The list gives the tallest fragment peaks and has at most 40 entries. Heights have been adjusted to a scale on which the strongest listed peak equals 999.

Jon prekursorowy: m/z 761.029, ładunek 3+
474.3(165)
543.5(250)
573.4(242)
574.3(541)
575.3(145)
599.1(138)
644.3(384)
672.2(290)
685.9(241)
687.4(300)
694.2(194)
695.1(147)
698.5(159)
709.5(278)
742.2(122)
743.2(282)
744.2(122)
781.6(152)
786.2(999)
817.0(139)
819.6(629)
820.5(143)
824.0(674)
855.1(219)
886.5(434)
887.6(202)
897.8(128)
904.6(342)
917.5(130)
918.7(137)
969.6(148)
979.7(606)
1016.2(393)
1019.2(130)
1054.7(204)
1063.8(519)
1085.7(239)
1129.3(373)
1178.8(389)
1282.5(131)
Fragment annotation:
474.3  y4
573.4  y5
644.3  y6
886.5  y9
694.2  y13(2+)
1016.2  y20(2+)
1282.5  b12
819.6  b16(2+)
855.1  b17(2+)
904.6  b18(2+)
698.5  b13(2+) or y7-NH3
887.6  y9 M+1
Match: SYPSGSSDLEQMIGNAAVEVAR (confidence 90%)
Mods: none
Formula: C95H153N27O36S
Calculated mass: 2280.0692 Da
Matched intensity: 30%
Cleavages seen: 7 of 21
Residues whose order the peaks leave open: S1-Y2, P3-L9, E10-M12, G14-A16, E19-R22

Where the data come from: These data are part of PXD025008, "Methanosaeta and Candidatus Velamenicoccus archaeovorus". Digestion of the proteins employed trypsin. MS2 spectra: CID, acquired on LTQ Orbitrap Velos. Fragments were measured at unit resolution, so match them within 0.5 m/z.